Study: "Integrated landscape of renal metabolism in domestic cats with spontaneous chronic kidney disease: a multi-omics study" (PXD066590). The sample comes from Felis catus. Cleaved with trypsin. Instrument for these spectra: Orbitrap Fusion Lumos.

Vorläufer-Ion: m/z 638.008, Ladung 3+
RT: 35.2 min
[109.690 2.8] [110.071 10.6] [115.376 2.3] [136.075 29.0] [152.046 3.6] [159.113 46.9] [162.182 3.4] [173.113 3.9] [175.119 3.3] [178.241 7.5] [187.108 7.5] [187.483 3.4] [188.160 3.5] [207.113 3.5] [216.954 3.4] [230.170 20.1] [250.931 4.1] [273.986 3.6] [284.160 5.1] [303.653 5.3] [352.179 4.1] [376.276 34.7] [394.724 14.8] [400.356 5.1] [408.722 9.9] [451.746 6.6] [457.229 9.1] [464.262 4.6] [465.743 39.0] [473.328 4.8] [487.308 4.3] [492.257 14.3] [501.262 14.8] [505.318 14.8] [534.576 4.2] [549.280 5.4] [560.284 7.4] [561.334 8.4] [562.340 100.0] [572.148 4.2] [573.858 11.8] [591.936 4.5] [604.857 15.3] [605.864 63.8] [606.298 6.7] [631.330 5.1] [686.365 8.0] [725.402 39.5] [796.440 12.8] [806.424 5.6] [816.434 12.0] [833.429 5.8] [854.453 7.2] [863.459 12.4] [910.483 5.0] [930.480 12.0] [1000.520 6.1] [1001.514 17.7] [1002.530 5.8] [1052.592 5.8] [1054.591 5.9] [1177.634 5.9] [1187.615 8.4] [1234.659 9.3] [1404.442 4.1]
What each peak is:
m/z 110.071: immonium H
m/z 136.075: immonium Y
m/z 159.113: a2
m/z 187.108: b2
m/z 230.170: tag ion
m/z 284.160: b3
m/z 376.276: y1
m/z 487.308: y2-H2O
m/z 492.257: internal-PSVAH
m/z 505.318: y2
m/z 549.280: internal-PSVAHG
m/z 562.340: y3
m/z 686.365: y11++
m/z 725.402: y4
m/z 796.440: y5
m/z 806.424: y14-NH3++
m/z 854.453: y15-H2O++
m/z 863.459: y15++
m/z 910.483: y6
m/z 1002.530: b11
m/z 1177.634: y9
m/z 1187.615: b13
m/z 1234.659: y10
What it could be:
- SVPSVAHGGPLNAYGEK(tmt) 99%
Modifications: a TMT 6/10/11-plex tag on K17
Backbone bonds with an ion: 11 of 16
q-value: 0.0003
Neutral mass: 1911.002 Da
Order taken from the database: S1-V2, S4-A6, G9-L11